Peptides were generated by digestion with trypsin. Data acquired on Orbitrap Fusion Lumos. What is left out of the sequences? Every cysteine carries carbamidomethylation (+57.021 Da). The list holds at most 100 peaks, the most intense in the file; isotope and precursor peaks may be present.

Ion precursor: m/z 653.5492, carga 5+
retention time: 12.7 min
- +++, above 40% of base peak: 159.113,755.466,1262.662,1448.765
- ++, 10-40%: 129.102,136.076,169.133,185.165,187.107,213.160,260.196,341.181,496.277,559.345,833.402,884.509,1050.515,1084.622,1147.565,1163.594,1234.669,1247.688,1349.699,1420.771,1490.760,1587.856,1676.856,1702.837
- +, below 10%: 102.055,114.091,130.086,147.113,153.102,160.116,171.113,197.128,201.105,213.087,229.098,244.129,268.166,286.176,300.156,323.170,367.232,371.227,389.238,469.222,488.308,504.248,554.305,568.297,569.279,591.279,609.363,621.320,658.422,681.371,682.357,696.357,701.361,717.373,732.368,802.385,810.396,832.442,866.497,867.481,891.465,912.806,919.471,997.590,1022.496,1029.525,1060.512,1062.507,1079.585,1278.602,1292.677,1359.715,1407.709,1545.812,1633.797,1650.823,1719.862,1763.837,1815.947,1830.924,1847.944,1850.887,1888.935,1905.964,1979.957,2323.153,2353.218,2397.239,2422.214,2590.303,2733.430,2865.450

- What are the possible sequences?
  SVVLMSHLGRPDGVPMPDKYSLEPVAVELK
Assignment confidence: 99%
Alternatives: none

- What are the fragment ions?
  159.113 -> a2; 755.466 -> y7; 1448.765 -> b14; 559.345 -> y5; 187.107 -> b2; 1084.622 -> y10; 1349.699 -> b13; 1587.856 -> y14; 129.102 -> y1-H2O; 1420.771 -> a14; 260.196 -> y2; 341.181 -> PDK internal; 1676.856 -> b16; 185.165 -> VL-CO internal; 1247.688 -> y11; 884.509 -> y8; 213.160 -> VL internal; 169.133 -> VP-CO internal; 136.076 -> imm Y; 496.277 -> PVAVE internal; 286.176 -> b3; 268.166 -> b3-H2O; 488.308 -> y4; 997.590 -> y9; 389.238 -> y3; 371.227 -> y3-H2O; 147.113 -> y1; 160.116 -> a2 iso1; 1888.935 -> b18; 1815.947 -> y16; 300.156 -> AVE internal; 2865.450 -> y26; 1545.812 -> b15; 696.357 -> y19+++; 504.248 -> PDKY internal; 2397.239 -> y22; 609.363 -> PVAVEL internal; 197.128 -> VP internal; 213.087 -> PD internal; 367.232 -> PVAV internal; 171.113 -> LG internal; 130.086 -> y1-NH3; 102.055 -> imm E; 469.222 -> LMSH internal; 866.497 -> y8-H2O; 867.481 -> b8; 591.279 -> PDKYS internal; 1292.677 -> b12; 244.129 -> DK internal

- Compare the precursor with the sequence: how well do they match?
  The error is +0.1 ppm, given a calculated m/z of 653.5492.

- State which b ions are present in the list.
  b2, b3, b8, b12, b13, b14, b15, b16 and b18.